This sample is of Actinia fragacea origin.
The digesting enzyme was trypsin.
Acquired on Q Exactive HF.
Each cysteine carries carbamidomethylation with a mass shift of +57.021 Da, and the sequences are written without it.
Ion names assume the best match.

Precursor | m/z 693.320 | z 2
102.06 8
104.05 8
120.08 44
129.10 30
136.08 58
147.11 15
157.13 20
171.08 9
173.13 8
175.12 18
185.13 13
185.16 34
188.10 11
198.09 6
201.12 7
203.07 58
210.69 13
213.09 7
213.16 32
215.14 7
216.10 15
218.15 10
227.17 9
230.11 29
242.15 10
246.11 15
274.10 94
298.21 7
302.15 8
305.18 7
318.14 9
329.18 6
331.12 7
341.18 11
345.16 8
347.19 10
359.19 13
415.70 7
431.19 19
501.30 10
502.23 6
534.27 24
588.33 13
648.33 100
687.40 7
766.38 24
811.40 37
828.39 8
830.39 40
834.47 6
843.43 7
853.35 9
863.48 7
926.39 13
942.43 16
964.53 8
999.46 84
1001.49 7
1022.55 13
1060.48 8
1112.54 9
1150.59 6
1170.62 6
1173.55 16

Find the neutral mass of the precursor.
Multiplying (m/z − 1.00728) by 2 gives a neutral mass of 1384.625 Da.

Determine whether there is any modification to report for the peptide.
No modification to report.

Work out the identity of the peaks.
147.11: y1 +K
218.15: y2 +A
347.19: y3 +E
648.33: y6 +PGF
811.40: y7 +Y
942.43: y8 +M
999.46: y9 +G
1112.54: y10 +I
203.07: b2 +SD
274.10: b3 +A
129.10: y1-H2O
201.12: y2-NH3
329.18: y3-H2O
246.11: a3
157.13: AI-CO internal
185.13: AI internal
242.15: AIG internal
302.15: PGF internal
318.14: YPG internal
431.19: PGFE internal
502.23: PGFEA internal
102.06: E immonium
104.05: M immonium
120.08: F immonium
136.08: Y immonium

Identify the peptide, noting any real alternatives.
1. SDAIGMYPGFEAK, 90%